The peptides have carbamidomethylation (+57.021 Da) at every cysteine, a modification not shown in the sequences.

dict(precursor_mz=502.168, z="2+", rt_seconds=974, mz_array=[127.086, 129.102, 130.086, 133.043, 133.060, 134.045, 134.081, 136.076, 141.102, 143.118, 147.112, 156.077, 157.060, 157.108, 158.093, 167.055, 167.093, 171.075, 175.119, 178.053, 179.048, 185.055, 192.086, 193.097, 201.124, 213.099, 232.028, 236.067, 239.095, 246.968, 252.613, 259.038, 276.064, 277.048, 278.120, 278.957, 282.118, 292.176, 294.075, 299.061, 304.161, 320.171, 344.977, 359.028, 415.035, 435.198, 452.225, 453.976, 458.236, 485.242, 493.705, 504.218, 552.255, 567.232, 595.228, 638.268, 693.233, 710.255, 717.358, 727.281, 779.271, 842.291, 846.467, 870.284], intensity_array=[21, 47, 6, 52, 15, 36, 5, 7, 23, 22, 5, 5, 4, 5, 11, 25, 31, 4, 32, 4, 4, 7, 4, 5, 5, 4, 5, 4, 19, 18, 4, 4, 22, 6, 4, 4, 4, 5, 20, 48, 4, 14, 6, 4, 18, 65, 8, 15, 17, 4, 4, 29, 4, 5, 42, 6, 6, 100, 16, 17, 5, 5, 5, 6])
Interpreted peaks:
133.043  immonium C(cam)
134.045  y1
136.076  immonium Y
276.064  y2-H2O
292.176  a2
294.075  y2
320.171  b2
435.198  b3
567.232  a4
595.228  b4
693.233  b5-NH3
710.255  b5
842.291  a6
870.284  b6
Candidate sequences:
#1 RYDCDCD	0.98
Elemental formula: C37H54N12O17S2
Theoretical neutral mass: 1002.3171 Da
Backbone bonds with an ion: 5 of 6
Species: Homo sapiens
Order taken from the database: R1-Y2

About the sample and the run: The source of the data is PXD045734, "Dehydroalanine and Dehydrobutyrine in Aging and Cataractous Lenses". Derived from Homo sapiens. The sample: material: lens fiber cells; extract: urea-insoluble fraction; lens region: inner nucleus. enzyme=trypsin. Fragmentation was carried out by HCD, with Q Exactive as the instrument.